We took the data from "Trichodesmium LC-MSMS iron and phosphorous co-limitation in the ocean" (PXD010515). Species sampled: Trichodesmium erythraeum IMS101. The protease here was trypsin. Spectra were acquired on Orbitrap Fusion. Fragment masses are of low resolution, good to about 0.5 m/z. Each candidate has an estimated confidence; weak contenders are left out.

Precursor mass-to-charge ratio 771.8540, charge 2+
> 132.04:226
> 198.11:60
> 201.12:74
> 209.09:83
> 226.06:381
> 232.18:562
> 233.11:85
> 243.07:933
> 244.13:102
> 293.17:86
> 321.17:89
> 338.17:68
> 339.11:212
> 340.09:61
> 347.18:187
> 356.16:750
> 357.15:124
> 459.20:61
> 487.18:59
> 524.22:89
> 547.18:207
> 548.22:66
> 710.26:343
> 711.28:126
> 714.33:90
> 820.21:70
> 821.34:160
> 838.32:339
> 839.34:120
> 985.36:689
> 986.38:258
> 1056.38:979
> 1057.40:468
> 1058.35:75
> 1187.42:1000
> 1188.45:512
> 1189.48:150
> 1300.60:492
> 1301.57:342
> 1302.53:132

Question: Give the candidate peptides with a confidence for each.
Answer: {"NQLMAFQYAEDGR": "secure"}

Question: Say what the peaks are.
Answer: y10 (1187.42), y9 (1056.38), b2 (243.07), b3 (356.16), y8 (985.36), y2 (232.18), y10 M+1 (1188.45), y11 (1300.60), y9 M+1 (1057.40), b2-NH3 (226.06), y6 (710.26), y11 M+1 (1301.57), y7 (838.32), y8 M+1 (986.38), b3-NH3 (339.11), y5 (547.18), y3 (347.18), y7-NH3 (821.34), y6 M+1 (711.28), b3 M+1 (357.15), y7 M+1 (839.34), y7-H2O (820.21), b3-H2O (338.17), y5 M+1 (548.22), b4 (487.18)

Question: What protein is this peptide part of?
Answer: Uncharacterized protein (Tery_3659, Q10YF3), residues 108 to 120.

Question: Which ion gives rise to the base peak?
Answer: m/z 1187.42 is due to y10, that is, the last 10 residues (MAFQYAEDGR), charge 1+.